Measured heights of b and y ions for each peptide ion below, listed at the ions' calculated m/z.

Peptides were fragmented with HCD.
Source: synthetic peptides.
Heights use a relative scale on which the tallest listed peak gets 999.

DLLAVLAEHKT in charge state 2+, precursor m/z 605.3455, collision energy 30
```text
120.066; 80 = y1
229.118; 999 = b2
248.160; 120 = y2
342.202; 719 = b3
349.695; 20 = y6++
385.219; 230 = y3
399.229; 140 = y7++
413.239; 579 = b4
434.748; 120 = y8++
491.290; 320 = y9++
512.308; 180 = b5
514.262; 100 = y4
547.832; 30 = y10++
585.299; 340 = y5
625.392; 50 = b6
696.429; 40 = b7
698.383; 629 = y6
797.452; 519 = y7
868.489; 759 = y8
962.531; 20 = b9
981.573; 260 = y9
```

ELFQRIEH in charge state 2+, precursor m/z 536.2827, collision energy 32
```text
156.077; 999 = y1
243.134; 230 = b2
285.119; 110 = y2
341.685; 40 = y5++
398.203; 70 = y3
415.219; 400 = y6++
471.761; 210 = y7++
518.261; 60 = b4
554.305; 170 = y4
674.362; 320 = b5
682.363; 410 = y5
787.446; 170 = b6
829.432; 939 = y6
916.489; 549 = b7
942.516; 70 = y7
```

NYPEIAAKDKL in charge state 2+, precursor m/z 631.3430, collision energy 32
```text
132.102; 20 = y1
260.197; 50 = y2
278.114; 170 = b2
375.166; 40 = b3
375.224; 40 = y3
444.263; 10 = y8++
492.790; 929 = y9++
503.319; 80 = y4
504.209; 10 = b4
574.356; 110 = y5
645.393; 230 = y6
758.477; 240 = y7
887.520; 130 = y8
984.572; 999 = y9
```

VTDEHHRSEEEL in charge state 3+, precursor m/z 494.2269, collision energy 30
```text
132.102; 200 = y1
201.123; 70 = b2
518.744; 100 = y8++
546.247; 50 = b9++
582.252; 40 = b5
583.265; 100 = y9++
610.768; 300 = b10++
640.779; 280 = y10++
675.289; 529 = b11++
691.303; 999 = y11++
762.363; 50 = y6
899.422; 80 = y7
```

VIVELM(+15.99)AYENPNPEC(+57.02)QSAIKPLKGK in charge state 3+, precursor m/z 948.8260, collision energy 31
```text
147.113; 95 = y1
204.134; 119 = y2
213.160; 999 = b2
312.228; 214 = b3
332.229; 143 = y3
441.271; 380 = b4
542.366; 761 = y5
554.355; 71 = b5
670.461; 309 = y6
701.390; 71 = b6
728.403; 571 = y13++
772.427; 95 = b7
783.545; 143 = y7
785.424; 48 = y14++
833.951; 809 = y15++
854.582; 71 = y8
890.972; 238 = y16++
941.614; 166 = y9
955.494; 166 = y17++
1037.025; 309 = y18++
1064.533; 71 = b9
1069.673; 71 = y10
1072.544; 333 = y19++
1146.062; 238 = y20++
1202.604; 71 = y21++
1229.703; 119 = y11
1267.125; 166 = y22++
1316.659; 95 = y23++
1455.799; 380 = y13
1569.842; 71 = y14
1666.895; 214 = y15
1909.980; 48 = y17
```

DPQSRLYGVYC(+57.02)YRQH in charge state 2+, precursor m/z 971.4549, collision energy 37
```text
156.077; 220 = y1
213.087; 20 = b2
284.135; 10 = y2
341.146; 20 = b3
440.236; 20 = y3
584.279; 20 = b5
603.300; 30 = y4
763.330; 30 = y5
801.386; 20 = y12++
829.891; 30 = b13++
893.920; 30 = b14++
913.941; 999 = y14++
926.394; 70 = y6
1016.516; 20 = b9
1082.484; 90 = y8
1179.579; 20 = b10
1245.547; 70 = y9
1358.631; 40 = y10
```

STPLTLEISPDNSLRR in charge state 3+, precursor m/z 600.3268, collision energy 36
```text
175.119; 200 = y1
189.087; 110 = b2
323.193; 230 = y5++
429.233; 140 = y7++
472.749; 140 = y8++
529.291; 300 = y9++
593.812; 280 = y10++
645.379; 140 = y5
650.354; 340 = y11++
700.878; 999 = y12++
757.420; 380 = y13++
805.947; 390 = y14++
944.491; 70 = y8
1057.575; 20 = y9
```

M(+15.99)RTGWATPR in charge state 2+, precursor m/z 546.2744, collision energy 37
```text
175.119; 480 = y1
272.172; 320 = y2
304.144; 20 = b2
360.168; 30 = b6++
373.219; 140 = y3
444.257; 310 = y4
472.757; 260 = y8++
630.336; 200 = y5
648.292; 50 = b5
687.357; 619 = y6
719.329; 120 = b6
788.405; 999 = y7
820.377; 130 = b7
```

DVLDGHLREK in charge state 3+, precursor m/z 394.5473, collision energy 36
```text
147.113; 150 = y1
215.103; 200 = b2
276.155; 30 = y2
341.703; 500 = y5++
370.214; 769 = y6++
427.728; 480 = y7++
432.257; 330 = y3
484.270; 250 = y8++
545.341; 999 = y4
682.399; 150 = y5
739.421; 599 = y6
854.448; 490 = y7
```